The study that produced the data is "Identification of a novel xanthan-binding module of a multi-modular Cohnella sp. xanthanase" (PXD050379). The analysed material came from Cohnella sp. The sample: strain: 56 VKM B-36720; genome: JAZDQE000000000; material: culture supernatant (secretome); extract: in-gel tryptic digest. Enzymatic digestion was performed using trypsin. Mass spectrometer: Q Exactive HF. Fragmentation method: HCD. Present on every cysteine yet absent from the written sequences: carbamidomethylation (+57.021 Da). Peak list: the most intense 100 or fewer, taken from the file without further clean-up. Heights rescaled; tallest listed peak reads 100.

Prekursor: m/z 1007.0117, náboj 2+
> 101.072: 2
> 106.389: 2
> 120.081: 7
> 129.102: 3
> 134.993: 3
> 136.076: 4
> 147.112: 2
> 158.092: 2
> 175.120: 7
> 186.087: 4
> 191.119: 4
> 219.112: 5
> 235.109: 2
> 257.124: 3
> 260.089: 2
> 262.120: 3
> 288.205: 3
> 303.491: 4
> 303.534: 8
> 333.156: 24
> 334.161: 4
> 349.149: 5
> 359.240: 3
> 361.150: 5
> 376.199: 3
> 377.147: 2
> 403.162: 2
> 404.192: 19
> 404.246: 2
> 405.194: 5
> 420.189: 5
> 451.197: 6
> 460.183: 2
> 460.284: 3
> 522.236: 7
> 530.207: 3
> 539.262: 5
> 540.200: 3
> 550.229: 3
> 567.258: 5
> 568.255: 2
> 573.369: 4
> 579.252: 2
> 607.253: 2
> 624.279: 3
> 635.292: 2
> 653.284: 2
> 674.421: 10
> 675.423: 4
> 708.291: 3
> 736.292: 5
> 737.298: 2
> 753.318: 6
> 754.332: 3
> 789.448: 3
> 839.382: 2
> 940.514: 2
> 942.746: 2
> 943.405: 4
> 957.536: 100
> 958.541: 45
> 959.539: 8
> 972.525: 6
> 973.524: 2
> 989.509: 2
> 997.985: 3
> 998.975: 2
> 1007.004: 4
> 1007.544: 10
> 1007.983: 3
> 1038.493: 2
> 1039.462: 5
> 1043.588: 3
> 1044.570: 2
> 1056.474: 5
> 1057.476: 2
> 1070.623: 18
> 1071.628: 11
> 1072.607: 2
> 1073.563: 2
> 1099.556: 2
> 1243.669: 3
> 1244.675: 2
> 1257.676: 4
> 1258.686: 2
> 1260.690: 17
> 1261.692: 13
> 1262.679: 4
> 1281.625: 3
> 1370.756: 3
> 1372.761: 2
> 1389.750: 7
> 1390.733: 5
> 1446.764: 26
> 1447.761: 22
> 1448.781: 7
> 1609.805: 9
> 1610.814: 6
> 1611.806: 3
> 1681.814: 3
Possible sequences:
1. AFNAYGEW(kyn)LPADTLTAIR (confidence 90%)
Mods: oxidation to kynurenine on W8 | Calculated monoisotopic mass: 2012.0003 Da | Precursor mass error: +4.2 ppm | Bonds covered: 15 of 17 | Protein: Isocitrate dehydrogenase [NADP] (icd, A0ABT6TD27) | Stretches of unproven order: A1-F2, P10-A11
What each peak is: 957.536 y_9 | 958.541 y_9 M+1 | 1446.764 y_13 | 333.156 b_3 | 1447.761 y_13 M+1 | 404.192 b_4 | 1070.623 y_10 | 1260.690 y_11 | 1261.692 y_11 M+1 | 1071.628 y_10 M+1 | 674.421 y_6 | 1609.805 y_14 | 959.539 y_9 M+2 | 175.120 y_1 | 120.081 F immonium | 1389.750 y_12 | 1610.814 y_14 M+1 | 753.318 b_7 | 736.292 b_7-NH3 | 539.262 a_5 | 567.258 b_5 | 219.112 b_2 | 349.149 int(NAY) | 1039.462 b_9-NH3 | 1056.474 b_9 | 405.194 b_4 M+1 | 943.405 b_8 | 136.076 Y immonium | 186.087 int(NA) | 675.423 y_6 M+1 | 334.161 b_3 M+1 | 573.369 y_5 | 191.119 a_2 | 1007.004 parent++ | 288.205 y_2 | 359.240 y_3 | 1243.669 y_11-NH3 | 1611.806 y_14 M+2 | 997.985 parent-H2O++ | 789.448 y_7 | 550.229 b_5-NH3 | 376.199 a_4 | 460.284 y_4 | 262.120 int(FN) | 624.279 b_6 | 1244.675 y_11-NH3 M+1 | 607.253 b_6-NH3 | 1057.476 b_9 M+1 | 940.514 y_9-NH3 | 158.092 y_1-NH3 | 737.298 b_7-NH3 M+1 | 377.147 int(GEW(kyn)) | 235.109 int(AY)